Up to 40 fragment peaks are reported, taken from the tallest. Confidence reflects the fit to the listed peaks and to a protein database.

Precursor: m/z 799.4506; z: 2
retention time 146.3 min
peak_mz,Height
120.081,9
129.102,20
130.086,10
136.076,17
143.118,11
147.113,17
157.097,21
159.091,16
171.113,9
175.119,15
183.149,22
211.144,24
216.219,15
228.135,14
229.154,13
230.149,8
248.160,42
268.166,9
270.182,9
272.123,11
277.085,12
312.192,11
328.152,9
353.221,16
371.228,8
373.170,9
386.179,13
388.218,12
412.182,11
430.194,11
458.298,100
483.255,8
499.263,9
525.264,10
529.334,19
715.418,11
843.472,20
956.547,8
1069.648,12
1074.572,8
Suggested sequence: VGTDGVLLGAWAPITK, probability 0.98
Calculated monoisotopic mass: 1596.8875 Da | Protein match: tRNA1(Val) (adenine(37)-N6)-methyltransferase (PMI1896, B4F055) | Residues: 32-47 | Organism: Proteus mirabilis | Stretches of unproven order: V1-G2, T3-D4, G9-A10, P13-I14
Matched peaks: y(1) = 147.11; y(2) = 248.16; y(4) = 458.30; y(5) = 529.33; y(6) = 715.42; y(8) = 843.47; y(9) = 956.55; y(10) = 1069.65; b(2) = 157.10; b(4) = 373.17; b(5) = 430.19; y(1)-NH3 = 130.09; b(5)-H2O = 412.18; a(2) = 129.10; a(3) = 230.15; int(LG-CO) = 143.12; int(LG) = 171.11; int(PI-CO) = 183.15; int(PI) = 211.14; int(GVL) = 270.18; int(DGV) = 272.12; int(PIT) = 312.19; int(GAWA) = 386.18; Imm-W = 159.09

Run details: The study's record names Candida albicans and Proteus mirabilis HI4320. Recorded for this sample: strain: HI4320; medium: KBM cell culture medium; treatment: none (unconditioned medium); time: 5 h. The digest was prepared with trypsin. Mass spectrometer used: Q Exactive HF.